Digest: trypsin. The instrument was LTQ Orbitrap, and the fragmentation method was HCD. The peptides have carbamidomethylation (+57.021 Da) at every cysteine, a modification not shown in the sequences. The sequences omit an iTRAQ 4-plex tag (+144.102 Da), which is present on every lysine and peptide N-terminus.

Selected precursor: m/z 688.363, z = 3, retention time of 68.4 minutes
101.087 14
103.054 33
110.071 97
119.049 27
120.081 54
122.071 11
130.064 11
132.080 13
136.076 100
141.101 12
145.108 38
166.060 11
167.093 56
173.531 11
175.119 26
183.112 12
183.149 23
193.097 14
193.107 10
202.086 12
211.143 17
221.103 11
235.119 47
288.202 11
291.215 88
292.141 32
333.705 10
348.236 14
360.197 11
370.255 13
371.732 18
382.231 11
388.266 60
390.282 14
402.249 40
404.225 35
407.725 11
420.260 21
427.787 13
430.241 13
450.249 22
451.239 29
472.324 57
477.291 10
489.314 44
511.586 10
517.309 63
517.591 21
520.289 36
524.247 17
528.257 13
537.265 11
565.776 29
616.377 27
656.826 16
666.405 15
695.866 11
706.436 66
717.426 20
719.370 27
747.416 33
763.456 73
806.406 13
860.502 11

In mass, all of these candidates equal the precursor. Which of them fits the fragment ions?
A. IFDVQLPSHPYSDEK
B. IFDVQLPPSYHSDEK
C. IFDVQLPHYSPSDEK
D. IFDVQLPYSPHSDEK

Candidate C. b and y ions matched in the spectrum: 5 for A, 5 for B, 7 for C and 5 for D.

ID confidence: 0.99
Identified fragments:
imm(Y): 136.076
imm(H): 110.071
y1: 291.215
imm(F): 120.081
y2-H2O: 402.249
cleaved tag: 145.108
b3: 520.289
b5: 747.416
y5: 719.370
y2: 420.260
y6: 806.406
b6: 860.502